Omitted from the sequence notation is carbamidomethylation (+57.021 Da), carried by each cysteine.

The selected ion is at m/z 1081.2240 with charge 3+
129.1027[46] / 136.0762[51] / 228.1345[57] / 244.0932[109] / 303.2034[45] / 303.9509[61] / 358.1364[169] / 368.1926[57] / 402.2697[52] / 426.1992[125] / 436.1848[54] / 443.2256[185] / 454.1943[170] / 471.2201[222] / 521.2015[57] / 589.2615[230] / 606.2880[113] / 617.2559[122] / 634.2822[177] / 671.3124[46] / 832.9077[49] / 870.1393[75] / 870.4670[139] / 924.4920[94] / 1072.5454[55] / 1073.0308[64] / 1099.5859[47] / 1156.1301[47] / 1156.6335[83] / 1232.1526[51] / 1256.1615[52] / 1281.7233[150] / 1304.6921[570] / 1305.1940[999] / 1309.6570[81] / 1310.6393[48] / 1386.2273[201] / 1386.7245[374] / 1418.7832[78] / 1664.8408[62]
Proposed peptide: GGENIYPAELEDFFLKHPQVQEAQVVGVK (prob. 90%)
Theoretical neutral mass: 3240.6455 Da
Explained intensity: 75%
Bond coverage: 11 of 28
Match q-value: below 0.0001
Neutral mass: 3240.650 Da
Residues the ladder does not order: G1-E3, A8-E9, E11-K16, P18-V25, G27-K29
Ion assignments:
| m/z | ion |
|---|---|
| 303.2034 | y3 |
| 402.2697 | y4 |
| 1281.7233 | y12 |
| 1418.7832 | y13 |
| 1099.5859 | y19 2+ |
| 1156.1301 | y20 2+ |
| 1256.1615 | y22 2+ |
| 1304.6921 | y23 2+ |
| 1386.2273 | y24 2+ |
| 244.0932 | b3 |
| 358.1364 | b4 |
| 471.2201 | b5 |
| 634.2822 | b6 |
| 129.1027 | y1-H2O |
| 454.1943 | b5-NH3 |
| 617.2559 | b6-NH3 |
| 443.2256 | a5 |
| 606.2880 | a6 |
| 228.1345 | internal-NI |
| 136.0762 | Imm-Y |
| 1156.6335 | y20 2+ 13C |
| 1305.1940 | y23 2+ 13C |
| 1386.7245 | y24 2+ 13C |

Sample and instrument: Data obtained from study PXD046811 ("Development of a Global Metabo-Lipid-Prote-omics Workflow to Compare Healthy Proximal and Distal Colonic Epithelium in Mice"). This one is from Mus musculus. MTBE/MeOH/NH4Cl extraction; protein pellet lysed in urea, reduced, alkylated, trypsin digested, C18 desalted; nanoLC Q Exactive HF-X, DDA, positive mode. Experimental condition: genotype: wild type; health: healthy. Protease used: trypsin. Mass spectrometer: Q Exactive HF-X. Fragmentation method: HCD.